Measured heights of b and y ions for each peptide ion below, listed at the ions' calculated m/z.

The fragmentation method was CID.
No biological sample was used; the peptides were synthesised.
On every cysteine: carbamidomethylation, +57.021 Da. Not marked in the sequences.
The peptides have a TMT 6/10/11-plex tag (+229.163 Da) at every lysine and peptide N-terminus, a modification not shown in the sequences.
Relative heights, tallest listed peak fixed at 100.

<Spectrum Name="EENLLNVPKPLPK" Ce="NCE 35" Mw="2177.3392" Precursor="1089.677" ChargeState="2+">
<masses>359.213 376.276 473.328 488.255 569.392 586.413 602.298 618.926 675.947 683.465 715.382 732.489 748.448 789.031 796.974 828.466 846.053 853.516 902.043 910.574 942.509 1040.723 1041.578 1137.776 1138.631 1236.844 1350.887 1463.971 1495.888 1577.055 1691.098 1706.025 1820.141</masses>
<heights>3.0 4.0 42.0 5.0 5.0 2.0 12.0 2.0 4.0 36.0 18.0 3.0 9.0 2.0 1.0 26.0 5.0 16.0 2.0 6.0 57.0 11.0 90.0 100.0 45.0 15.0 17.0 9.0 22.0 2.0 2.0 14.0 1.0</heights>
<annotation>"b1" "y1" "y2" "b2" "y6²⁺" "y3" "b3" "y7²⁺" "y8²⁺" "y4" "b4" "y9²⁺" "b9²⁺" "y10²⁺" "b10²⁺" "b5" "y11²⁺" "b11²⁺" "b12²⁺" "y12²⁺" "b6" "y5" "b7" "y6" "b8" "y7" "y8" "y9" "b9" "y10" "y11" "b11" "y12"</annotation>
</Spectrum>

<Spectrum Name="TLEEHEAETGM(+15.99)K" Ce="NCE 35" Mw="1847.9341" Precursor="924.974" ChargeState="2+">
<masses>331.218 376.276 444.302 505.755 520.267 523.311 573.345 574.284 580.333 584.788 638.806 663.822 681.380 702.387 703.327 737.340 759.869 810.423 839.446 881.460 968.489 1010.503 1039.526 1147.562 1168.568 1269.616 1276.604 1326.637 1405.647 1473.673 1518.731</masses>
<heights>14.0 25.0 25.0 1.0 2.0 4.0 69.0 17.0 16.0 1.0 2.0 3.0 40.0 100.0 21.0 2.0 9.0 28.0 56.0 57.0 85.0 26.0 35.0 46.0 70.0 14.0 29.0 11.0 10.0 9.0 7.0</heights>
<annotation>"b1" "y1" "b2" "y7²⁺" "b7²⁺" "y2" "b3" "y8²⁺" "y3" "b8²⁺" "y9²⁺" "b10²⁺" "y4" "b4" "y10²⁺" "b11²⁺" "y11²⁺" "y5" "b5" "y6" "b6" "y7" "b7" "y8" "b8" "b9" "y9" "b10" "y10" "b11" "y11"</annotation>
</Spectrum>

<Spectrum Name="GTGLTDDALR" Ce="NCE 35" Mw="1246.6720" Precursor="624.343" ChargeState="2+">
<masses>175.119 287.192 288.203 359.240 388.239 402.217 430.727 445.261 474.267 481.251 558.345 589.294 659.393 690.342 774.419 803.426 860.447 889.446 960.484 961.495 1073.568</masses>
<heights>1.0 4.0 2.0 79.0 5.0 1.0 2.0 6.0 76.0 3.0 33.0 7.0 9.0 4.0 86.0 3.0 9.0 100.0 28.0 17.0 18.0</heights>
<annotation>"y1" "b1" "y2" "y3" "b2" "y7²⁺" "y8²⁺" "b3" "y4" "y9²⁺" "b4" "y5" "b5" "y6" "b6" "y7" "y8" "b7" "b8" "y9" "b9"</annotation>
</Spectrum>

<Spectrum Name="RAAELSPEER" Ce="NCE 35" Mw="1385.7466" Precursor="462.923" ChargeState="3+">
<masses>175.119 193.639 264.676 265.632 304.162 309.148 329.198 386.271 429.256 433.204 477.782 528.346 530.257 542.303 606.825 617.289 657.388 730.373 770.472 857.504</masses>
<heights>15.0 2.0 2.0 5.0 68.0 2.0 16.0 8.0 21.0 3.0 3.0 23.0 14.0 100.0 28.0 11.0 2.0 7.0 2.0 4.0</heights>
<annotation>"y1" "b1²⁺" "b3²⁺" "y4²⁺" "y2" "y5²⁺" "b4²⁺" "b1" "b6²⁺" "y3" "b7²⁺" "b3" "y4" "b8²⁺" "b9²⁺" "y5" "b4" "y6" "b5" "b6"</annotation>
</Spectrum>

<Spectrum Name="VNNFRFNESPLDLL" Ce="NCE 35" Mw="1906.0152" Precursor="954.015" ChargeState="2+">
<masses>557.324 561.306 570.350 625.828 669.344 704.393 717.870 774.412 831.925 860.494 888.468 1250.648 1337.680 1578.791</masses>
<heights>1.0 1.0 1.0 5.0 3.0 1.0 1.0 6.0 100.0 1.0 8.0 3.0 3.0 2.0</heights>
<annotation>"b3" "b7²⁺" "y5" "b8²⁺" "b9²⁺" "b4" "b10²⁺" "b11²⁺" "b12²⁺" "b5" "b13²⁺" "b8" "b9" "y13"</annotation>
</Spectrum>

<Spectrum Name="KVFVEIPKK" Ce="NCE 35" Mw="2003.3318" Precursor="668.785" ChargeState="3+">
<masses>294.218 343.752 376.276 415.797 417.286 466.820 472.339 531.342 536.860 586.394 587.428 636.410 686.497 709.463 733.534 815.039 830.586 833.565 932.633 943.670 1061.676 1072.713 1171.781 1174.760 1318.850 1417.918</masses>
<heights>3.0 6.0 15.0 49.0 13.0 13.0 74.0 100.0 6.0 7.0 56.0 13.0 5.0 13.0 3.0 10.0 61.0 5.0 5.0 7.0 29.0 4.0 3.0 19.0 2.0 2.0</heights>
<annotation>"b1²⁺" "b2²⁺" "y1" "y3²⁺" "b3²⁺" "b4²⁺" "y4²⁺" "b5²⁺" "y5²⁺" "y6²⁺" "b1" "b7²⁺" "b2" "y8²⁺" "y2" "b8²⁺" "y3" "b3" "b4" "y4" "b5" "y5" "y6" "b6" "y7" "y8"</annotation>
</Spectrum>

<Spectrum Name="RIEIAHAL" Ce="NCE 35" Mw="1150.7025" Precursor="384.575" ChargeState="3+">
<masses>132.102 203.139 314.703 340.198 406.763 475.293 510.811 812.519</masses>
<heights>5.0 11.0 2.0 1.0 11.0 100.0 49.0 2.0</heights>
<annotation>"y1" "y2" "b3²⁺" "y3" "b5²⁺" "b6²⁺" "b7²⁺" "b5"</annotation>
</Spectrum>

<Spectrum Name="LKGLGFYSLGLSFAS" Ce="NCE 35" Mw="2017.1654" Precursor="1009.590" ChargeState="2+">
<masses>343.254 524.271 581.293 619.389 662.905 694.377 700.512 719.447 747.958 757.534 781.409 804.500 848.016 870.618 921.550 927.639 944.472 957.069 1074.708 1091.541 1148.562 1237.771 1261.646 1318.668 1324.803 1437.887 1494.908 1607.993 1675.926 1695.025</masses>
<heights>1.1 5.3 2.1 5.3 16.0 3.2 8.5 28.7 42.6 4.3 7.4 86.2 79.8 17.0 28.7 8.5 81.9 100.0 8.5 1.1 3.2 13.8 2.1 2.1 8.5 12.8 4.3 5.3 3.2 2.1</heights>
<annotation>"b1" "y5" "y6" "b7²⁺" "b8²⁺" "y7" "b2" "b9²⁺" "b10²⁺" "b3" "y8" "b11²⁺" "b12²⁺" "b4" "b13²⁺" "b5" "y9" "b14²⁺" "b6" "y10" "y11" "b7" "y12" "y13" "b8" "b9" "b10" "b11" "y14" "b12"</annotation>
</Spectrum>

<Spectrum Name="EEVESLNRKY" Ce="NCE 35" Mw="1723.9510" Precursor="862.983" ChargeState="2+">
<masses>359.213 461.787 488.255 505.303 539.339 569.825 587.324 593.817 619.359 683.880 695.440 716.366 772.446 803.398 809.483 916.482 922.567 1009.599 1030.525 1138.642 1186.627 1237.710 1366.753</masses>
<heights>31.0 2.0 73.0 20.0 32.0 4.0 38.0 11.0 54.0 84.0 14.0 86.0 97.0 21.0 22.0 13.0 16.0 100.0 14.0 35.0 20.0 40.0 20.0</heights>
<annotation>"b1" "y5²⁺" "b2" "y6²⁺" "y2" "y7²⁺" "b3" "b8²⁺" "y8²⁺" "y9²⁺" "y3" "b4" "b9²⁺" "b5" "y4" "b6" "y5" "y6" "b7" "y7" "b8" "y8" "y9"</annotation>
</Spectrum>